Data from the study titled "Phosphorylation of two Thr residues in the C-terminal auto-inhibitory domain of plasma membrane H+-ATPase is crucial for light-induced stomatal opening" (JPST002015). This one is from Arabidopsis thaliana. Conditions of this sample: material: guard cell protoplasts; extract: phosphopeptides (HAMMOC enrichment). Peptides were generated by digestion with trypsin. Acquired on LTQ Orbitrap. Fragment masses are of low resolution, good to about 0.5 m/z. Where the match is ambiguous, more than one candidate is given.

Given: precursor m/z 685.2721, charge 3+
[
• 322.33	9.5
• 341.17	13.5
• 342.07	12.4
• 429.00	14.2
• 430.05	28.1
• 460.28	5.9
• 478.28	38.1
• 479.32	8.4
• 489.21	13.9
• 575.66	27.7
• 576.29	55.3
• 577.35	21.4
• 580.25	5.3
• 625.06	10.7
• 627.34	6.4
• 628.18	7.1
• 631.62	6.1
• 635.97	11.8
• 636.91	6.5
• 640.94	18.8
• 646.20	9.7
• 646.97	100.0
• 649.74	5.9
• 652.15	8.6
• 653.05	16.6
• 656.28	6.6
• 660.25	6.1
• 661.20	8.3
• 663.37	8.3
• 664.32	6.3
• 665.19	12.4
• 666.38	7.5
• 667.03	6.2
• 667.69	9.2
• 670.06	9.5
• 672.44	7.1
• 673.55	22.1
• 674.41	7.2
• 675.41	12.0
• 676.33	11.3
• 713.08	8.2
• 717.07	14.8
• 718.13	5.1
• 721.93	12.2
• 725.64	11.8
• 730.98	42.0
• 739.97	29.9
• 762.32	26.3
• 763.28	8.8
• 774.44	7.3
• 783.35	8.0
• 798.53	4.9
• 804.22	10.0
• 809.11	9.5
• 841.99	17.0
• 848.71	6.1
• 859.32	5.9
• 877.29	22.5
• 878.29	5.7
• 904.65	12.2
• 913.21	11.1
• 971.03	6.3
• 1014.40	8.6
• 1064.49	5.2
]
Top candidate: IDETEHDSSYDSVSS[Phospho]FR
ID confidence: 0.90
Could also be: IDETEHDSSYDSVS[Phospho]SFR, probability 0.05
Modified residues: phosphorylation on S15
Formula: C82H121N22O38P
Calculated monoisotopic mass: 2052.7950 Da
Mass error: -0.2 ppm
Explained intensity: 50%
Cleavages seen: 10 of 16
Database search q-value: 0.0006
Neutral mass: 2052.794 Da
Annotated peaks under the best match: y2 322.33, y4-H3PO4 478.28, y4-H3PO4 iso1 479.32, y3 489.21, y4 576.29, b10-H2O++ 580.25, b11++ 646.97, precursor-H3PO4+++ 653.05, y11++ 665.19, y5 675.41, b13-H2O++ 730.98, b13++ 739.97, y6 762.32, y6 iso1 763.28, b14-H2O++ 774.44, b14++ 783.35, y13++ 798.53, y7-H2O 859.32, y7 877.29, y7 iso1 878.29, y16++ 971.03, b9 1014.40